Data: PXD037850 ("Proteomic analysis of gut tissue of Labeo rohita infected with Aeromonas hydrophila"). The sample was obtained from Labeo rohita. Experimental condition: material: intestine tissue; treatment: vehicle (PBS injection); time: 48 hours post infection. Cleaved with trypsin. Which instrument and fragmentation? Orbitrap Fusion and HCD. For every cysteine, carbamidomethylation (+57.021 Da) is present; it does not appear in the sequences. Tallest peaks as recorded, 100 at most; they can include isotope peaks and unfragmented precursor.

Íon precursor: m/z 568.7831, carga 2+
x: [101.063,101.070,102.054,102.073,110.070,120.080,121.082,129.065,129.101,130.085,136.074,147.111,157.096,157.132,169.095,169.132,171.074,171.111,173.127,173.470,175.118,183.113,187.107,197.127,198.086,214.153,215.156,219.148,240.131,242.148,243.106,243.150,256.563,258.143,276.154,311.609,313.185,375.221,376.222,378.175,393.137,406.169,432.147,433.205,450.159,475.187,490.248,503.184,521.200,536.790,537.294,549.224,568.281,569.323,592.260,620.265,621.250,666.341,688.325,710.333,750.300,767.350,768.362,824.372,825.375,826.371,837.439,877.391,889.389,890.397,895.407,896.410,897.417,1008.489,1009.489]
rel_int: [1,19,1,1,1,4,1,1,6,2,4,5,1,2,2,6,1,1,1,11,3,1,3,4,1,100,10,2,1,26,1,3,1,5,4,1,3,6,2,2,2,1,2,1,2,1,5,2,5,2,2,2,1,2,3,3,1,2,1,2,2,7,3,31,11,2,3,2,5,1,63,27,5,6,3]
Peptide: QLASCPFWK (prob. 90%)
Modified residues: only the fixed ones
Mass error: +2.8 ppm
Cleavages seen: 4 of 8
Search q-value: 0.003
Stretches of unproven order: S4-W8
Labelled peaks: 147.111 is y1; 824.372 is y6; 895.407 is y7; 1008.489 is y8; 242.148 is b2; 313.185 is b3; 129.101 is y1-H2O; 130.085 is y1-NH3; 877.391 is y7-H2O; 101.070 is a1; 214.153 is a2; 120.080 is F immonium; 102.073 is a1 iso1; 121.082 is F immonium iso1; 215.156 is a2 iso1; 243.150 is b2 iso1; 825.375 is y6 iso1; 826.371 is y6 iso2; 896.410 is y7 iso1; 897.417 is y7 iso2; 1009.489 is y8 iso1